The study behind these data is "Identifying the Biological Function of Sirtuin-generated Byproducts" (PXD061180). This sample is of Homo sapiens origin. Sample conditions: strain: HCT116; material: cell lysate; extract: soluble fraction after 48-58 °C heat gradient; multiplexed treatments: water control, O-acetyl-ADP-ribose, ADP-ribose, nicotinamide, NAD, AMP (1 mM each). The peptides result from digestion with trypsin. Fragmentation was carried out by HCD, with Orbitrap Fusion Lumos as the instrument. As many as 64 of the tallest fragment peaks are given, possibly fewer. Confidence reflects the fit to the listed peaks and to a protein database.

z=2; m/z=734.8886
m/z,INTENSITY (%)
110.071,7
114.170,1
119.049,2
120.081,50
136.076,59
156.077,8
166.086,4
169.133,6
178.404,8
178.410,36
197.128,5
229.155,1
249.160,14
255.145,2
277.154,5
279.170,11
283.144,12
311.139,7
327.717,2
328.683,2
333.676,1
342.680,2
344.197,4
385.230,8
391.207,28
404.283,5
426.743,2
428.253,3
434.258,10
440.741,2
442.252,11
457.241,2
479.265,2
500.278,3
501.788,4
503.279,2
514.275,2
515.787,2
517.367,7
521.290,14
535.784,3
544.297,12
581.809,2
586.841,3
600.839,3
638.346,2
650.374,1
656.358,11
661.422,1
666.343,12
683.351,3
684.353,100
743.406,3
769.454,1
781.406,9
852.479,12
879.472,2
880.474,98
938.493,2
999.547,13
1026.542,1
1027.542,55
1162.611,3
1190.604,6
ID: [TMTpro]-ESYPVFYLF
Estimated confidence: 99%
Competing matches: nothing close
Theoretical neutral mass: 1467.7611 Da; Precursor mass error: +1.1 ppm; Bond coverage: 8 of 8; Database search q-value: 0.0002; From protein: Endoplasmic reticulum resident protein 29 (ERP29, P30040); Location: 113-121; Observed mass: 1467.763 Da; Peptide ends: one end was not made by the enzyme; Stretches of unproven order: none
Matched peaks: 166.086 = y1, 279.170 = y2, 434.258 = b1, 521.290 = b2, 684.353 = b3, 781.406 = b4, 880.474 = b5, 1027.542 = b6, 1190.604 = b7, 503.279 = b2-H2O, 666.343 = b3-H2O, 656.358 = a3, 852.479 = a5, 999.547 = a6, 1162.611 = a7, 169.133 = int(PV-CO), 197.128 = int(PV), 249.160 = int(YL-CO), 277.154 = int(YL), 283.144 = int(FY-CO), 311.139 = int(FY), 344.197 = int(PVF), 120.081 = F immonium, 136.076 = Y immonium